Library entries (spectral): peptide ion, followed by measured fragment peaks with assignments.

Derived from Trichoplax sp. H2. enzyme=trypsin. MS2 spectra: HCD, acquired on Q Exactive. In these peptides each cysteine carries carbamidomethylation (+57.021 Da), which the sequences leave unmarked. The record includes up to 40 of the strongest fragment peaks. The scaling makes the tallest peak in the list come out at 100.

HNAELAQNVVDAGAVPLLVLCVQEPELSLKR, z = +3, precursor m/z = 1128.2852
mass=252.1090, height=33 b2
mass=324.2259, height=54 internal PLL
mass=395.2985, height=21
mass=423.2936, height=43 internal VPLL
mass=489.2411, height=38 b9++
mass=538.7742, height=30 b10++
mass=565.2726, height=24 b5
mass=596.2859, height=23 b11++
mass=631.8049, height=25 b12++
mass=636.3048, height=24 b6
mass=660.3163, height=72 b13++
mass=695.8360, height=55 b14++
mass=715.3667, height=21
mass=736.3868, height=20
mass=745.3684, height=21 b15++
mass=764.3687, height=23 b7
mass=842.5032, height=78 y7
mass=929.4963, height=17
mass=947.5396, height=57 y16++
mass=948.0442, height=72 y16++ isotope
mass=948.5283, height=26
mass=971.5472, height=33 y8
mass=977.4744, height=29 b9
mass=978.1667, height=17
mass=1076.5410, height=28 b10
mass=1099.6108, height=51 y9
mass=1100.5999, height=21
mass=1122.2325, height=41
mass=1191.5695, height=29 b11
mass=1198.6602, height=25
mass=1262.6116, height=19 b12
mass=1358.7029, height=61 y11
mass=1369.6908, height=27
mass=1390.6716, height=34 b14
mass=1391.6576, height=20
mass=1398.2271, height=27
mass=1471.7860, height=62 y12
mass=1489.7291, height=100 b15
mass=1570.8489, height=32 y13
mass=1894.0740, height=84 y16
Estimated probability: 90%

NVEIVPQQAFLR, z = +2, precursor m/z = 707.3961
mass=102.0553, height=7 imm(E)
mass=106.5059, height=2
mass=110.0713, height=3
mass=120.0807, height=9 imm(F)
mass=127.0864, height=4
mass=129.1022, height=4
mass=136.0759, height=9
mass=141.1018, height=7
mass=169.0968, height=8
mass=175.1190, height=8 y1
mass=186.1236, height=73 a2
mass=187.1441, height=3
mass=197.0919, height=6 b2-NH3
mass=197.1281, height=6 internal VP
mass=201.1233, height=3 internal VE-CO
mass=214.1184, height=75 b2
mass=215.1388, height=10 internal EI-CO
mass=226.1176, height=3 internal PQ
mass=229.1181, height=5 internal VE
mass=243.1330, height=8 internal EI
mass=268.1643, height=3
mass=324.1912, height=3 internal VEI-H2O
mass=326.1339, height=4 b3-NH3
mass=342.2006, height=7 internal VEI
mass=343.1608, height=67 b3
mass=352.1855, height=4
mass=428.2491, height=4 a4
mass=430.2426, height=12 y7++
mass=435.2706, height=3 y3
mass=439.2194, height=3 b4-NH3
mass=442.2283, height=4
mass=456.2451, height=32 b4
mass=479.7757, height=2 y8++
mass=556.3192, height=5
mass=859.4775, height=100 y7
mass=958.5451, height=38 y8
mass=1037.5360, height=2
mass=1071.6281, height=22 y9
mass=1072.6185, height=5
mass=1200.6769, height=24 y10
Estimated probability: 99%

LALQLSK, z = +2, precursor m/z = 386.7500
mass=56.0502, height=3
mass=60.0451, height=15 imm(S)
mass=70.0657, height=55
mass=72.0814, height=11
mass=74.0607, height=8
mass=84.0450, height=4 imm(Q-NH3)
mass=84.0812, height=14 imm(K-NH3)
mass=86.0968, height=100 imm(L/I)
mass=87.0556, height=5
mass=88.0395, height=3
mass=96.7563, height=4
mass=101.0711, height=3 imm(Q)
mass=102.0552, height=3
mass=110.0714, height=29
mass=120.0808, height=38
mass=129.1022, height=15 y1-H2O
mass=130.0859, height=6 y1-NH3
mass=136.0757, height=7
mass=143.1175, height=6
mass=147.1127, height=7 y1
mass=157.1332, height=22 a2
mass=159.0915, height=6
mass=175.1188, height=13
mass=185.1284, height=10 b2
mass=199.1071, height=5
mass=201.1230, height=5
mass=223.1547, height=4
mass=229.6213, height=8
mass=232.1396, height=8
mass=234.1450, height=2 y2
mass=242.1494, height=4
mass=251.1495, height=5
mass=313.1854, height=4 internal ALQ
mass=347.2280, height=6 y3
mass=352.1971, height=3
mass=361.1830, height=5
mass=458.2321, height=6
mass=465.2801, height=4
mass=588.3716, height=6 y5
mass=659.4084, height=3 y6
Estimated probability: 98%

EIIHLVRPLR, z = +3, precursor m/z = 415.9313
mass=86.0965, height=90 imm(L/I)
mass=96.7534, height=6
mass=96.7603, height=4
mass=102.0546, height=7 a1
mass=110.0709, height=40 imm(H)
mass=120.0802, height=10
mass=129.0652, height=11
mass=129.1015, height=22
mass=166.0597, height=8
mass=170.1163, height=4
mass=175.1180, height=22 y1
mass=197.1274, height=28
mass=199.1794, height=6
mass=215.1377, height=49 a2
mass=223.1537, height=9 internal IH-CO
mass=225.1216, height=5 b2-H2O
mass=234.1214, height=4
mass=235.1049, height=8
mass=243.1316, height=6 b2
mass=251.1484, height=15 internal IH
mass=271.1796, height=3 y4++
mass=297.5255, height=47 y7+++
mass=320.7141, height=12 y5++
mass=335.2203, height=12 y8+++
mass=377.2558, height=60 y6++
mass=385.2518, height=8 y3
mass=409.9248, height=47 precursor-H2O+++
mass=437.2703, height=14 y7-NH3++
mass=445.7222, height=2
mass=445.7850, height=100 y7++
mass=447.2682, height=2
mass=475.2621, height=6 b4-H2O
mass=493.8140, height=2 y8-NH3++
mass=502.3266, height=65 y8++
mass=558.8674, height=4 y9++
mass=623.3982, height=6 y5-NH3
mass=627.3806, height=4
mass=628.3755, height=5
mass=736.4745, height=5 y6-NH3
mass=753.5033, height=2 y6
Estimated probability: 99%